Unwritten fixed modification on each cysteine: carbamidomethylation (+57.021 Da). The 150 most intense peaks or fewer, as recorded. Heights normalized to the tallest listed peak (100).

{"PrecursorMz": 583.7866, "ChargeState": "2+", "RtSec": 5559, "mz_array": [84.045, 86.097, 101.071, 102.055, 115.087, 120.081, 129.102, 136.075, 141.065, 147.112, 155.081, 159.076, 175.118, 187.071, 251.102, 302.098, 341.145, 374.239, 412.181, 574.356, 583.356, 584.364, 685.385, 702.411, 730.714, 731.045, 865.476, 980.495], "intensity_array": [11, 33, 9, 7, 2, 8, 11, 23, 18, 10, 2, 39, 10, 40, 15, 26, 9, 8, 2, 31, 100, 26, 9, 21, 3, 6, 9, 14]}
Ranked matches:
  GEDYQSLNIK	about even, 50%
  GEDYQSLNLK	about even, 50%
The sequence fits with Ile and with Leu.
Labelled peaks for the first candidate: 84.045 imm(E-H2O) | 86.097 imm(L/I) | 101.071 imm(Q) | 102.055 imm(E) | 129.102 y1-H2O | 136.075 imm(Y) | 147.112 y1 | 159.076 a2 | 187.071 b2 | 302.098 b3 | 374.239 y3 | 574.356 y5 | 685.385 y6-NH3 | 702.411 y6 | 865.476 y7 | 980.495 y8

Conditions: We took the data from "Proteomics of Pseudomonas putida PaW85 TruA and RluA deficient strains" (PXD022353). Sample organism: Pseudomonas putida KT2440. The sample: strain: PaW85 (KT2440 isogenic); material: whole cells; genotype: rluA deletion; medium: M9 glucose + casamino acids; time: mid-log phase. Peptides were produced with trypsin as the protease. MS/MS acquired on LTQ Orbitrap XL.